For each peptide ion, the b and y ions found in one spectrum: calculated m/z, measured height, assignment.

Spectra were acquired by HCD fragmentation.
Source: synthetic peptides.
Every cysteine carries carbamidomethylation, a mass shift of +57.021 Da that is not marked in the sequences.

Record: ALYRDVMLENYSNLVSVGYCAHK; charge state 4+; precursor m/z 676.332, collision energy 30
147.113|0.163 <y1>,
185.128|0.047 <b2>,
284.172|0.116 <y2>,
368.166|0.047 <y6^2>,
461.216|0.047 <y8^2>,
510.750|0.047 <y9^2>,
515.240|0.116 <y4>,
546.281|0.047 <b9^2>,
619.320|0.140 <b5>,
667.830|0.233 <y12^2>,
678.303|0.070 <y5>,
718.388|0.372 <b6>,
735.324|0.535 <y6>,
749.361|0.163 <y13^2>,
806.383|0.116 <y14^2>,
834.393|0.186 <y7>,
849.429|1.000 <b7>,
870.904|0.116 <y15^2>,
921.425|0.930 <y8>,
927.446|0.093 <y16^2>,
962.513|0.279 <b8>,
1020.493|0.372 <y9>,
1091.555|0.186 <b9>,
1133.577|0.047 <y10>,
1205.598|0.116 <b10>,
1334.652|0.047 <y12>

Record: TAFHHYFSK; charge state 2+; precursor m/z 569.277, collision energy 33
147.113|0.520 <y1>,
173.092|0.470 <b2>,
234.145|0.780 <y2>,
320.160|0.060 <b3>,
341.171|0.040 <y5^2>,
379.174|0.080 <b6^2>,
381.213|0.430 <y3>,
409.701|0.530 <y6^2>,
452.709|0.030 <b7^2>,
457.219|0.280 <b4>,
483.235|0.500 <y7^2>,
496.225|0.040 <b8^2>,
518.754|0.240 <y8^2>,
544.277|0.510 <y4>,
594.278|0.470 <b5>,
681.336|1.000 <y5>,
757.342|0.420 <b6>,
818.394|0.510 <y6>,
904.410|0.150 <b7>,
965.463|0.330 <y7>,
991.442|0.100 <b8>,
1036.500|0.060 <y8>

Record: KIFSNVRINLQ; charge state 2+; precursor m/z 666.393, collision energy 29
147.076|1.000 <y1>,
242.186|0.114 <b2>,
260.160|0.114 <y2>,
389.255|0.057 <b3>,
472.270|0.029 <y8^2>,
536.817|0.114 <b9^2>,
593.359|0.286 <b10^2>,
643.389|0.057 <y5>,
742.457|0.029 <y6>,
856.500|0.057 <y7>,
943.532|0.286 <y8>,
1090.600|0.543 <y9>,
1203.684|0.200 <y10>

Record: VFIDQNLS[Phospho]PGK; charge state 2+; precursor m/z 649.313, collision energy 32
147.113|0.100 <y1>,
204.134|0.070 <y2>,
247.144|1.000 <b2>,
301.187|0.480 <y3>,
360.228|0.040 <b3>,
412.189|0.010 <y7^2>,
468.185|0.200 <y4>,
475.255|0.030 <b4>,
526.245|0.040 <y9^2>,
581.269|0.050 <y5>,
599.779|0.020 <y10^2>,
603.314|0.020 <b5>,
695.312|0.090 <y6>,
938.398|0.550 <y8>,
1051.482|0.440 <y9>,
1198.550|0.070 <y10>

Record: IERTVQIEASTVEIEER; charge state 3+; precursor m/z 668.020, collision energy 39
175.119|0.440 <y1>,
243.134|0.220 <b2>,
304.162|0.410 <y2>,
364.208|0.190 <b6^2>,
399.235|0.080 <b3>,
420.751|0.050 <b7^2>,
433.204|0.150 <y3>,
485.272|0.090 <b8^2>,
500.283|0.070 <b4>,
546.288|0.450 <y4>,
599.351|0.300 <b5>,
675.331|0.610 <y5>,
727.410|1.000 <b6>,
774.399|0.370 <y6>,
840.494|0.250 <b7>,
875.447|0.240 <y7>,
962.479|0.310 <y8>,
969.536|0.290 <b8>,
1033.516|0.240 <y9>,
1040.573|0.070 <b9>,
1162.559|0.090 <y10>,
1228.653|0.020 <b11>,
1275.643|0.020 <y11>

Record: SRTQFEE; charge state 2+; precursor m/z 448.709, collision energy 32
148.060|0.650 <y1>,
237.127|0.040 <b4^2>,
244.140|0.100 <b2>,
345.188|0.100 <b3>,
473.247|1.000 <b4>,
620.315|0.760 <b5>,
749.358|0.580 <b6>

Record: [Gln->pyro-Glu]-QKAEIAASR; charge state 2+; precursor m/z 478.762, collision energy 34
175.119|0.170 <y1>,
240.134|0.530 <b2>,
262.151|0.130 <y2>,
311.171|0.350 <b3>,
333.188|0.270 <y3>,
404.225|1.000 <y4>,
423.246|0.040 <y8^2>,
440.214|0.250 <b4>,
517.309|0.710 <y5>,
553.298|0.060 <b5>,
646.352|0.510 <y6>,
717.389|0.750 <y7>